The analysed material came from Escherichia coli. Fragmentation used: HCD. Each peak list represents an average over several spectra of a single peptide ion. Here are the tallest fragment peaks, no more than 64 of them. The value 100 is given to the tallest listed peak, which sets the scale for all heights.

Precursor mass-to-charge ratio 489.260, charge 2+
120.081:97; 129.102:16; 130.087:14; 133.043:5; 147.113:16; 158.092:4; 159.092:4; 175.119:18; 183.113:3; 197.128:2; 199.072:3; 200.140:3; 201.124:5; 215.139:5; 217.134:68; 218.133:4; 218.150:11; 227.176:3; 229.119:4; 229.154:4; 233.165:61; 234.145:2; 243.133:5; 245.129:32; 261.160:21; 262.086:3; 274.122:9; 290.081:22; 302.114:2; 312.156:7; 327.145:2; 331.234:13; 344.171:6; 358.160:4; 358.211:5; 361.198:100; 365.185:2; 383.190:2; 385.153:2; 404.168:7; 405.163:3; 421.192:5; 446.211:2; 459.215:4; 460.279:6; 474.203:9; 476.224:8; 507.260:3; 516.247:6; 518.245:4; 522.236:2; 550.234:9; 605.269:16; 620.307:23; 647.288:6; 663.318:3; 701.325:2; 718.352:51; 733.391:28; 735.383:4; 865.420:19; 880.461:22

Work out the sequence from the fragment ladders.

The precursor at m/z 489.260, charge 2+, has a neutral mass of 976.505 Da.

Take water plus a proton (19.018) as the start and read the y series from the C-terminus:
y1 147.113: +128.095 = K
y2 218.150: +71.037 = A
y3 331.234: +113.084 = L/I
y4 460.279: +129.045 = E
y(n) 620.307: +160.028 = possibly C + G (order not shown)
y(n) 733.391: +113.084 = L/I
y(n) 880.461: +147.070 = F
The whole peptide (MH+) lies 97.05 above the last y ion, matching P

b ions, from the N-terminus, starting at a proton (1.007):
b2 245.129: +244.122 = possibly F + P, or L/I + M (order not shown)
b3 358.211: +113.082 = L/I
b(n) 518.245: +160.034 = possibly C + G (order not shown)
b(n) 647.288: +129.043 = E
Delta mass, final b ion to full peptide (MH+ minus water): 312.21 = a mass that would fit R + R

So far the sequence reads PFL[160.034]ELAK, with masses in place of the unread parts. Mass does not tell L from I, so L stands for either.

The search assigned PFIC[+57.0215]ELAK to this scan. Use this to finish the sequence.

160.034 = C[+57.0215] (calculated 160.031)
Total: 976.505 Da calculated, 976.505 Da from the precursor.

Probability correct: 99%
Interpreted peaks: 120.08 [imm F], 217.13 [a2], 233.17 [internal FI-CO], 245.13 [b2], 733.39 [y6], 620.31 [y5], 880.46 [y7], 290.08 [internal C[+57.0215]E], 261.16 [internal FI], 147.11 [y1], 129.10 [y1-H2O], 130.09 [y1-NH3], 331.23 [y3], 218.15 [y2], 274.12 [internal IC[+57.0215]], 474.20 [internal C[+57.0215]ELA], 550.23 [internal FIC[+57.0215]E], 460.28 [y4], 516.25 [internal IC[+57.0215]EL], 647.29 [b5], 215.14 [internal EL-CO], 133.04 [imm C(cam)], 421.19 [internal FIC[+57.0215]], 243.13 [internal EL], 201.12 [y2-NH3], 358.21 [b3], 518.25 [b4], 218.13 [a2 M+1], 262.09 [internal C[+57.0215]E-CO], 200.14 [y2-H2O]